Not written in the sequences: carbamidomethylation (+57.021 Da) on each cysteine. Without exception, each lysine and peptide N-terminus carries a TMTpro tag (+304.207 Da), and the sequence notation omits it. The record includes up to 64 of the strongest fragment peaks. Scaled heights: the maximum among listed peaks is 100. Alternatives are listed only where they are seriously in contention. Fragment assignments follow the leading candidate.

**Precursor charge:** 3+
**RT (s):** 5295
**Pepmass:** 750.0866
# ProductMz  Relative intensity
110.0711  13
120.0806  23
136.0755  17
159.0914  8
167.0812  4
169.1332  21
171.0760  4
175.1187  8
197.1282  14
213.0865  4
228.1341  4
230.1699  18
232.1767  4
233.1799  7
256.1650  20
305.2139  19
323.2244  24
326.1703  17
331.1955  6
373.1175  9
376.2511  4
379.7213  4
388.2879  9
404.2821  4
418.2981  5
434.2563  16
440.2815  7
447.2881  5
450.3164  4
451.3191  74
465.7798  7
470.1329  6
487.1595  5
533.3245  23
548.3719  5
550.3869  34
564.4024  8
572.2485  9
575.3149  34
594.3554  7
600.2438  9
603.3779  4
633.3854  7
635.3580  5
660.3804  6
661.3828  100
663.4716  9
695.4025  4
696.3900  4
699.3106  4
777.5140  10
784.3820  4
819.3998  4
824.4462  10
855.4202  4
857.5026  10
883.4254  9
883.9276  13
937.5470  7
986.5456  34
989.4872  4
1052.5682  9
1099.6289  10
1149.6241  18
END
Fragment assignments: 451.3191 is y1, 550.3869 is y2, 663.4716 is y3, 777.5140 is y4, 937.5470 is y5, 1052.5682 is y6, 1149.6241 is y7, 575.3149 is y7 2+, 434.2563 is b1, 533.3245 is b2, 661.3828 is b3, 857.5026 is b5, 986.5456 is b6, 1099.6289 is b7, 633.3854 is a3, 169.1332 is int. PV-CO, 197.1282 is int. PV, 213.0865 is int. PN(+0.98), 228.1341 is int. VQ, 326.1703 is int. PVE, 373.1175 is int. PN(+0.98)C, 487.1595 is int. PN(+0.98)CN, 600.2438 is int. PN(+0.98)CNL, 699.3106 is int. PN(+0.98)CNLV, 305.2139 is intact tag
Likeliest peptide: EVQPVELPN(+0.98)CNLVK (almost certain, 99%)
Modifications: deamidation on N9 | Monoisotopic mass: 2247.2430 Da | Source protein: Serum paraoxonase/arylesterase 1 (PON1, P27169) | Stretches of unproven order: P4-V5

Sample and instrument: Sample from Homo sapiens. Protease: trypsin. Instrument: Orbitrap Exploris 480, HCD.